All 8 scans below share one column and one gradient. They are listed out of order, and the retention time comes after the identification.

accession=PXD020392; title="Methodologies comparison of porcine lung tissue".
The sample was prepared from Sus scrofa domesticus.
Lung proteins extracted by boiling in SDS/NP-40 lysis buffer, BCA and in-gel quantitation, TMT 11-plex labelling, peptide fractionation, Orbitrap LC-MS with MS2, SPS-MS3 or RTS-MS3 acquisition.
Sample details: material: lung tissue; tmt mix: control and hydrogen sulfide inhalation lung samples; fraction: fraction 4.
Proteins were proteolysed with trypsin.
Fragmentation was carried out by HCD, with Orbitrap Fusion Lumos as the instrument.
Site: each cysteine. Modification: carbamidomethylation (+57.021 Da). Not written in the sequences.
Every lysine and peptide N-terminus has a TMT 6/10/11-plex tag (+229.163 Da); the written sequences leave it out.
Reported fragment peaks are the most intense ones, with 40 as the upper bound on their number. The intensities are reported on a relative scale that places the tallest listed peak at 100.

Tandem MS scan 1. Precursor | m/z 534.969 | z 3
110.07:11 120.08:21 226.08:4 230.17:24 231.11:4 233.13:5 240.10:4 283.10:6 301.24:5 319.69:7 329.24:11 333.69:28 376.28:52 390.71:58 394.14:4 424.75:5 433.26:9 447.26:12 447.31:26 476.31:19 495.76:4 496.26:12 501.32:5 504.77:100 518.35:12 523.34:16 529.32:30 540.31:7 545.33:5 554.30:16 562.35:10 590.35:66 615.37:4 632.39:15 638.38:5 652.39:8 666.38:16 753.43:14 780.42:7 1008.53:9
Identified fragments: 376.28 y1+; 523.34 y2+; 652.39 y3+; 753.43 y4+; 329.24 b1+; 476.31 b2+; 590.35 b3+; 301.24 a1+; 562.35 a3+; 120.08 F immonium; 230.17 intact tag
Interpretation: VFNPYTEFK
Confidence in the match: 99%
Likely co-fragmented peptide: LGEHNIDVLEGNEQFINAAK [z=5] - 447.31 y2+; 518.35 y3+; 529.32 b3+; 632.39 y4+; 666.38 b4+; 780.42 b5+; 1008.53 b7+
tR = 134.1 min

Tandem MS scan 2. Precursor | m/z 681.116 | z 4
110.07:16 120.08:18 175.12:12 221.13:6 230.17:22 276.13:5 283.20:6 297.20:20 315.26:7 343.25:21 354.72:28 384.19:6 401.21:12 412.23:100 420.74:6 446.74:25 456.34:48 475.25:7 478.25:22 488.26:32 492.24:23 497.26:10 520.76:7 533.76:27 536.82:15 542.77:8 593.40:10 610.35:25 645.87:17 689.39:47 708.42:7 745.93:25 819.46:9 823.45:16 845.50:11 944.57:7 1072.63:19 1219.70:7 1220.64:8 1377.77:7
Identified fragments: 175.12 y1+; 401.21 y3+; 845.50 y5+; 944.57 y6+; 1072.63 y8+; 536.82 y8++; 1219.70 y9+; 610.35 y9++; 645.87 y10++; 1377.77 y11+; 689.39 y11++; 745.93 y12++; 819.46 y13++; 343.25 b1+; 456.34 b2+; 593.40 b3+; 297.20 b3++; 708.42 b4+; 354.72 b4++; 823.45 b5+; 412.23 b5++; 492.24 b6++; 542.77 b7++; 384.19 y3-NH3+; 533.76 b7-H2O++; 315.26 a1+; 276.13 AFG internal; 110.07 H immonium; 120.08 F immonium; 230.17 intact tag
Interpretation: ILHDDCTFLSAFGAVSKPER
Confidence in the match: 99%
tR = 139.9 min

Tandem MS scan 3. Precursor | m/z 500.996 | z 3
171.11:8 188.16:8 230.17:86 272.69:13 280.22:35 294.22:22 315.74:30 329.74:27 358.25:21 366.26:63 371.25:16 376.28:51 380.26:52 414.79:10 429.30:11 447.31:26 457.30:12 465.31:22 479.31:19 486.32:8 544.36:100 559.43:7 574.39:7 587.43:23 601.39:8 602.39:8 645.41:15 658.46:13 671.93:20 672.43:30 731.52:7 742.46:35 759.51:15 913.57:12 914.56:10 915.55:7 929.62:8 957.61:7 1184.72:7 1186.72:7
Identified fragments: 376.28 y1+; 447.31 y2+; 544.36 y3+; 272.69 y3++; 645.41 y4+; 742.46 y5+; 587.43 b1+; 294.22 b1++; 658.46 b2+; 329.74 b2++; 759.51 b3+; 380.26 b3++; 957.61 b5+; 479.31 b5++; 429.30 y2-H2O+; 371.25 b3-H2O++; 559.43 a1+; 731.52 a3+; 929.62 a5+; 230.17 intact tag
Interpretation: KATPTPAK
Confidence in the match: 99%
tR = 50.8 min

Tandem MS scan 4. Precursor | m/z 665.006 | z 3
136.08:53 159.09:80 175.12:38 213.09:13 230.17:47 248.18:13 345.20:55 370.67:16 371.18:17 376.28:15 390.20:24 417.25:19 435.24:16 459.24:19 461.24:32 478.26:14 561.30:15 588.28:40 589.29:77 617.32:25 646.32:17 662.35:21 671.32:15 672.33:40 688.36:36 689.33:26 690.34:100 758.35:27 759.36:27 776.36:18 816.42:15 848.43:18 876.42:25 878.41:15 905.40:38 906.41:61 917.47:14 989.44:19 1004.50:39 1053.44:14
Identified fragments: 175.12 y1+; 417.25 y3+; 617.32 y5+; 688.36 y6+; 816.42 y7+; 917.47 y8+; 459.24 y8++; 1004.50 y9+; 390.20 b1+; 461.24 b2+; 589.29 b3+; 690.34 b4+; 876.42 b5+; 672.33 b4-H2O+; 561.30 a3+; 662.35 a4+; 848.43 a5+; 159.09 W immonium; 230.17 intact tag
Interpretation: CAQTWLSTQAAELER
Confidence in the match: 99%
tR = 132.2 min

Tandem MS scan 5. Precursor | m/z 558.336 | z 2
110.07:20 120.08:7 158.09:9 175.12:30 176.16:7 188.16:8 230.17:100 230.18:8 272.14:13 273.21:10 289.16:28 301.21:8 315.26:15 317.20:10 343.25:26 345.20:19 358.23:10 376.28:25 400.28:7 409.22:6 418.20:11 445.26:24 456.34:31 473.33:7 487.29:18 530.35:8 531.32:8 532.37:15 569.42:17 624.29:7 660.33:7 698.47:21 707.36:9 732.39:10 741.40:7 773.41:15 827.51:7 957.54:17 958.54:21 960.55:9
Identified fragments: 175.12 y1+; 289.16 y2+; 418.20 y3+; 660.33 y5+; 773.41 y6+; 343.25 b1+; 456.34 b2+; 569.42 b3+; 698.47 b4+; 827.51 b5+; 158.09 y1-NH3+; 272.14 y2-NH3+; 315.26 a1+; 230.17 intact tag
Interpretation: ILIEENR
Confidence in the match: 99%
tR = 83.6 min

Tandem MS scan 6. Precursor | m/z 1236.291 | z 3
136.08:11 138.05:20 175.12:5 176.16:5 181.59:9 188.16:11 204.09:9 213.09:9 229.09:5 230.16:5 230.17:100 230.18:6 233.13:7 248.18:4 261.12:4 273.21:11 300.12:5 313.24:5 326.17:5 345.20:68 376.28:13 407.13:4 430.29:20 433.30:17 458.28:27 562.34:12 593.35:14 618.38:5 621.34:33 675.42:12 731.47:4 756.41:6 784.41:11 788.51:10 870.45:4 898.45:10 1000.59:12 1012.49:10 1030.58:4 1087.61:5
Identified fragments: 376.28 y1+; 433.30 y2+; 562.34 y3+; 675.42 y4+; 788.51 y5+; 1000.59 y7+; 1087.61 y8+; 345.20 b1+; 458.28 b2+; 621.34 b3+; 784.41 b4+; 898.45 b5+; 1012.49 b6+; 430.29 a2+; 593.35 a3+; 756.41 a4+; 870.45 a5+; 213.09 PD internal; 229.09 NN internal; 233.13 PY-CO internal; 261.12 PY internal; 300.12 SPD internal; 326.17 PDI internal; 618.38 KPY internal; 731.47 KPYL internal; 136.08 Y immonium; 230.17 intact tag
Interpretation: DIYYNNMEEVCGGDKPYLSPDILEGK
Confidence in the match: 99%
tR = 152.0 min

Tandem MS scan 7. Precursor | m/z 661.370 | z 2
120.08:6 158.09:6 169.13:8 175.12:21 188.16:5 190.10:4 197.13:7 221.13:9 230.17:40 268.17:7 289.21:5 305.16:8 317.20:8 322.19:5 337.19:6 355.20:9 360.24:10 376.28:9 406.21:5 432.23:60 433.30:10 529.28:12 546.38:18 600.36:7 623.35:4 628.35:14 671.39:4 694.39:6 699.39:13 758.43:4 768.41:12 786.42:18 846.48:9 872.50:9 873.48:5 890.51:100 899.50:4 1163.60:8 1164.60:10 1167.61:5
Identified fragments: 175.12 y1+; 322.19 y2+; 623.35 y5+; 694.39 y6+; 890.51 y8+; 317.20 b1+; 432.23 b2+; 529.28 b3+; 628.35 b4+; 699.39 b5+; 786.42 b6+; 899.50 b7+; 158.09 y1-NH3+; 305.16 y2-NH3+; 406.21 y3-NH3+; 872.50 y8-H2O+; 873.48 y8-NH3+; 768.41 b6-H2O+; 289.21 a1+; 600.36 a4+; 671.39 a5+; 758.43 a6+; 169.13 PV-CO internal; 197.13 PV internal; 268.17 PVA internal; 355.20 PVAS internal; 120.08 F immonium; 230.17 intact tag
Interpretation: SDPVASLTFR
Confidence in the match: 99%
tR = 112.4 min

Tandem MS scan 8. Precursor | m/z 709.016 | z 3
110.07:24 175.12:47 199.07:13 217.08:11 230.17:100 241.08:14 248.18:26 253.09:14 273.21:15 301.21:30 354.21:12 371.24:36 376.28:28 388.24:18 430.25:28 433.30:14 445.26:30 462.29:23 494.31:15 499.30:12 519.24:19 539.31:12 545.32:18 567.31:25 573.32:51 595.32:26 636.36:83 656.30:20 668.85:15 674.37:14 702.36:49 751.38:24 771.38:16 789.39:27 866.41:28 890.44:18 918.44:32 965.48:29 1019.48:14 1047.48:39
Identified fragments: 175.12 y1+; 371.24 y3+; 499.30 y4+; 636.36 y5+; 751.38 y6+; 866.41 y7+; 965.48 y8+; 301.21 b1+; 388.24 b2+; 445.26 b3+; 573.32 b4+; 702.36 b5+; 789.39 b6+; 918.44 b7+; 1047.48 b8+; 354.21 y3-NH3+; 771.38 b6-H2O+; 273.21 a1+; 545.32 a4+; 674.37 a5+; 890.44 a7+; 1019.48 a8+; 199.07 ES-H2O internal; 217.08 ES internal; 253.09 DH internal; 110.07 H immonium; 230.17 intact tag
Interpretation: ASGQESEEIVDDHQPVR
Confidence in the match: 99%
tR = 69.5 min